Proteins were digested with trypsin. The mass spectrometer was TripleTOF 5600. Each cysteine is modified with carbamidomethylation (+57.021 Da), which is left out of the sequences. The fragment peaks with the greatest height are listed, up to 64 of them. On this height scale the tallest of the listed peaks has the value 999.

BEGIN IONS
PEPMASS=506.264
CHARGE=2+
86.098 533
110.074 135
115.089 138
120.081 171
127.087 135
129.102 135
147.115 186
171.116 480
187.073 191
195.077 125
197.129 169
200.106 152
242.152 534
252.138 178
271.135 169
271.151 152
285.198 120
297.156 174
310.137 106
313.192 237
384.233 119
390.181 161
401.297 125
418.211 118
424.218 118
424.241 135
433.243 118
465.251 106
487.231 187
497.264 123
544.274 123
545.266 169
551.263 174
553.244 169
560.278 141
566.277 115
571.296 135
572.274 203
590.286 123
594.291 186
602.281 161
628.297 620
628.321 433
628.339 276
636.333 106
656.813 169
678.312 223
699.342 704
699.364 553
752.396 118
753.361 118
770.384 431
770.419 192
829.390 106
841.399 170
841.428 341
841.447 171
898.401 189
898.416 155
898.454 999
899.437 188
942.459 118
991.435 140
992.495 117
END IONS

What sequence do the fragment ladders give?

The precursor has m/z 506.264 and charge 2+, which gives a neutral mass of 1010.513 Da.

y ladder (C-terminus first), start = water + proton (19.018):
y1 147.115: +128.097 = K
y3 424.218: +277.103 = tentatively N + Y, order unknown
y4 571.296: +147.078 = F
y(n) 699.342: +128.046 = tentatively Q, or A + G, order unknown
y(n) 770.384: +71.042 = A
y(n) 841.428: +71.044 = A
y(n) 898.454: +57.026 = G
Delta (MH+ - last y): 113.07 = L/I

Here is the b series, read from the N-terminus and starting from a proton (1.007):
b2 171.116: +170.109 = tentatively A + V, or G + L/I, order unknown
b3 242.152: +71.036 = A
b4 313.192: +71.040 = A
b5 384.233: +71.041 = A

Joining the ladders at b 384.233 and y 571.296: 57.00 = G

From these steps alone: LGAAAGF{277.103}K. Leu and Ile weigh the same, so both are written L.

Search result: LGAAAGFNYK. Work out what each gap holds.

The gap of 277.103 is NY, calculated 277.106.
Peptide mass: 1010.519 Da (calculated).

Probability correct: 99%
Fragment annotation:
y9	898.45
y6	699.34
y5	628.30
b3	242.15
imm(L/I)	86.10
b2	171.12
y7	770.38
y8	841.43
b4	313.19
y1	147.12
imm(F)	120.08
int(AGFN)	390.18
int(GAA)	200.11
y4	571.30
y1-H2O	129.10
p-H2O(2+)	497.26
b5	384.23
y3	424.22
y7-NH3	753.36